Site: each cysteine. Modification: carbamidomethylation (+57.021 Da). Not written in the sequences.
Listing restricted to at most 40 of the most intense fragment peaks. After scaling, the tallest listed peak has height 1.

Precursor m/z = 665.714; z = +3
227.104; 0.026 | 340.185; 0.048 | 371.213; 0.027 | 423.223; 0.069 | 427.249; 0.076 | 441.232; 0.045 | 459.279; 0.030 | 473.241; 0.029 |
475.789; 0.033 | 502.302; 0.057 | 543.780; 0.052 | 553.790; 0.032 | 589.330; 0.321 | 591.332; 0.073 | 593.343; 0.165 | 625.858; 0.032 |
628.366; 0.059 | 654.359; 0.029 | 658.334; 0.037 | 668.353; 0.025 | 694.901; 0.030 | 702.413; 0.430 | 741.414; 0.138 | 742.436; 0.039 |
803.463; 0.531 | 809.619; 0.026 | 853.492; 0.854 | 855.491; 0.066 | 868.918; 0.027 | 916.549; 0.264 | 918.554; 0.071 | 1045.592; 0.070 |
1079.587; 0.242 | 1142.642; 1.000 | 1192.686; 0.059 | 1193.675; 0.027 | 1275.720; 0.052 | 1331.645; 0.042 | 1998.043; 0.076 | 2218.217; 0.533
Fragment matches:
ion	m/z
y4	502.302
y5 +S	589.330
y6 +I	702.413
y7 +T	803.463
y8 +I	916.549
y9 +E	1045.592
y10 +P	1142.642
y11^2 +I	628.366
b4	593.343
b6 +FI	853.492
b6^2	427.249
b8 +PE	1079.587
b9 +I	1192.686
b10-H2O	1275.720
b11-H2O^2	694.901
PE internal	227.104
IPE internal	340.185
PEIT internal	441.232
Sequence: HLQK[+86.0368]FIPEITISDVLR
P(correct): 90%
Chemical formula: C92H151N23O26; Calculated monoisotopic mass: 1994.1201 Da; Intensity explained: 74%; Bonds covered: 9 of 15; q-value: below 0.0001; Organism: Mus musculus; Neutral mass: 1994.120 Da; Order not fixed by the main ion series: H1-K4, D13-R16

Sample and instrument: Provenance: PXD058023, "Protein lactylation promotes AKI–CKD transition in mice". Sample from Mus musculus. Sample details: material: kidney. Proteins were subjected to digestion with trypsin. The mass spectrometer used for acquisition was timsTOF Pro. Peaks come from MaxQuant's processed lists, in which most multiply charged fragments are given as 1+.